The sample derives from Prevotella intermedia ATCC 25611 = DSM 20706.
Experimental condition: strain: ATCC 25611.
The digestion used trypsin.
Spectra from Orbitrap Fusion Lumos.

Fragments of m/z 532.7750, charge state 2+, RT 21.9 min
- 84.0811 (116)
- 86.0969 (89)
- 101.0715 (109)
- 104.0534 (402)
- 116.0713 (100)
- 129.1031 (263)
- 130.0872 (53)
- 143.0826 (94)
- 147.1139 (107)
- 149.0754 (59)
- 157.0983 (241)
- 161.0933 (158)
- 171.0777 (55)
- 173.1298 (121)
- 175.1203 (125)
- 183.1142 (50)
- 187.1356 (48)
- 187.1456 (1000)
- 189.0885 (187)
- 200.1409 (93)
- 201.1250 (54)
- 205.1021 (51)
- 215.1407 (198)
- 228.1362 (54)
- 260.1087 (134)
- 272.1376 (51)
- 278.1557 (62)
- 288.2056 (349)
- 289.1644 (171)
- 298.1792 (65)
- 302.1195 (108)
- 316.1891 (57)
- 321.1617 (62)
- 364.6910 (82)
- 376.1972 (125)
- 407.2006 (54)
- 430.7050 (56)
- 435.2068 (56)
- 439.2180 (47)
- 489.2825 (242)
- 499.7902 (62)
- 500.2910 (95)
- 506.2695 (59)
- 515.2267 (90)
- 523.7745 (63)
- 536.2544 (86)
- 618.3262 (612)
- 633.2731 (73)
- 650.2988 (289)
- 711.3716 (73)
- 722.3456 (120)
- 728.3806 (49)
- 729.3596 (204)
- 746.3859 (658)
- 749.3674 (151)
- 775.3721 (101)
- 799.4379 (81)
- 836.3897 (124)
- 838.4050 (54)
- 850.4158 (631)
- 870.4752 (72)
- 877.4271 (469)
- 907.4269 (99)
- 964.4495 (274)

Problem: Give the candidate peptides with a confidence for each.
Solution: {"TITVNTNC[Propionamide]K": 0.90}

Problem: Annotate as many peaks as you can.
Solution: [(84.0811, "imm. K-NH3"), (86.0969, "imm. L/I"), (129.1031, "y1-H2O"), (130.0872, "y1-NH3"), (147.1139, "y1"), (187.1456, "a2"), (215.1407, "b2"), (298.1792, "b3-H2O"), (316.1891, "b3"), (321.1617, "y2"), (435.2068, "y3"), (523.7745, "prec-H2O^2"), (536.2544, "y4"), (633.2731, "y5-NH3"), (650.2988, "y5"), (749.3674, "y6"), (850.4158, "y7")]

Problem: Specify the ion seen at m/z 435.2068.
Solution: The ion at m/z 435.2068 is y3, corresponding to the last 3 residues (NCK), charge 1+.